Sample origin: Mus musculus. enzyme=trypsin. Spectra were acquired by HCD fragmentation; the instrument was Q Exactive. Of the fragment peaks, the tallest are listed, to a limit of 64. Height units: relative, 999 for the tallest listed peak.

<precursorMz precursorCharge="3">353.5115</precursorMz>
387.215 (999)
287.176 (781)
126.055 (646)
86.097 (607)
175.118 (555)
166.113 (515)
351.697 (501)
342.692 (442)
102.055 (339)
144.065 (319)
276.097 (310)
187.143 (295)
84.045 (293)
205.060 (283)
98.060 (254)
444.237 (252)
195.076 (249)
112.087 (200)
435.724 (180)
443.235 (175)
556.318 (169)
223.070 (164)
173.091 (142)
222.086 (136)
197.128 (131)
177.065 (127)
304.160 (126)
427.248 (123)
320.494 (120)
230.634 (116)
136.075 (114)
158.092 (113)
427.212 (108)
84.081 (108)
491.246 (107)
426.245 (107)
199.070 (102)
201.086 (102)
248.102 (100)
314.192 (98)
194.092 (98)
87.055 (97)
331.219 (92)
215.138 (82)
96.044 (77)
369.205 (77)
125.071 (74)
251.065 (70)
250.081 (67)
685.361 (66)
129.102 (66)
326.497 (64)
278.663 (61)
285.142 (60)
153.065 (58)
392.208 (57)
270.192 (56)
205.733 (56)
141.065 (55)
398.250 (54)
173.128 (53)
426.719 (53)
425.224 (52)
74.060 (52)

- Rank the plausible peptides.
  (pyro)-QSSAELRER, probability 99%

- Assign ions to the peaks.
  a1 (84.045), imm. L/I (86.097), imm. E (102.055), imm. R-17 (112.087), y1-17 (158.092), int. AE-28 (173.091), y1 (175.118), b2 (199.070), int. AE (201.086), y3(2+) (230.634), int. LR (270.192), y4-17(2+) (278.663), y4(2+) (287.176), y2 (304.160), y5-18(2+) (342.692), y5(2+) (351.697), y6(2+) (387.215), y3-17 (443.235), y4-17 (556.318), y5-17 (685.361)

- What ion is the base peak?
  At m/z 387.215: y6(2+), corresponding to the last 6 residues (AELRER), charge 2+.

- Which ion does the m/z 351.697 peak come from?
  The m/z 351.697 peak is y5(2+), meaning the last 5 residues (ELRER), charge 2+.

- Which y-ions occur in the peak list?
  y1, y2, y3, y4, y5 and y6.

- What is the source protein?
  DNA-directed RNA polymerase II subunit GRINL1A (Polr2m, Q6P6I6), residues 19 to 27.